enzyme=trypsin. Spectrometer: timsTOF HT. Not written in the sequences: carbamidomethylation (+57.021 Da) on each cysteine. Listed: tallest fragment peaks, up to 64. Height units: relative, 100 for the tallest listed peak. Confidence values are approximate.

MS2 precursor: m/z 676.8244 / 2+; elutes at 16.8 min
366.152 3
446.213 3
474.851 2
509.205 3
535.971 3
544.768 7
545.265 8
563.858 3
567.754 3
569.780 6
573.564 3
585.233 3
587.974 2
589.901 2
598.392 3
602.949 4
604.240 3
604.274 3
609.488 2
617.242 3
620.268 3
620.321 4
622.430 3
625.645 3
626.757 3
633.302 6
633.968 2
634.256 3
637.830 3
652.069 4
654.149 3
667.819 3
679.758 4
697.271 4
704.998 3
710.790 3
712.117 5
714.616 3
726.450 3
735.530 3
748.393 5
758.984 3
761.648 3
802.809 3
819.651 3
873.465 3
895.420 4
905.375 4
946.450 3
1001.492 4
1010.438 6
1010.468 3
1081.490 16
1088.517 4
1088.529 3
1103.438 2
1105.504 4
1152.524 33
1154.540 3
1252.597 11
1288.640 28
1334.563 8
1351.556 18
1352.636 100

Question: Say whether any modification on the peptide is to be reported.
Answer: Yes. Present: deamidation on N5 and oxidation on M6.

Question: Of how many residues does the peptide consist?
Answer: Residues: 12.

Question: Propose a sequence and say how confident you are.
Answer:
  SIAAN[Deamidated]M[Oxidation]KENETK - good

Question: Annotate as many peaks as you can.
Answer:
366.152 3 ?
446.213 3 ?
474.851 2 ?
509.205 3 ?
535.971 3 ?
544.768 7 ?
545.265 8 ?
563.858 3 ?
567.754 3 y10-H2O 2+
569.780 6 ?
573.564 3 ?
585.233 3 ?
587.974 2 ?
589.901 2 ?
598.392 3 ?
602.949 4 ?
604.240 3 ?
604.274 3 ?
609.488 2 ?
617.242 3 ?
620.268 3 ?
620.321 4 ?
622.430 3 ?
625.645 3 ?
626.757 3 ?
633.302 6 y11 2+
633.968 2 ?
634.256 3 ?
637.830 3 ?
652.069 4 ?
654.149 3 ?
667.819 3 precursor-H2O 2+
679.758 4 ?
697.271 4 ?
704.998 3 ?
710.790 3 ?
712.117 5 ?
714.616 3 ?
726.450 3 ?
735.530 3 ?
748.393 5 y6
758.984 3 ?
761.648 3 ?
802.809 3 ?
819.651 3 ?
873.465 3 ?
895.420 4 y7
905.375 4 ?
946.450 3 y8-CH4SO
1001.492 4 ?
1010.438 6 y8
1010.468 3 ?
1081.490 16 y9
1088.517 4 ?
1088.529 3 y10-CH4SO
1103.438 2 ?
1105.504 4 b10
1152.524 33 y10
1154.540 3 ?
1252.597 11 ?
1288.640 28 ?
1334.563 8 ?
1351.556 18 ?
1352.636 100 precursor

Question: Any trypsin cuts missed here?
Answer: 1, after K7.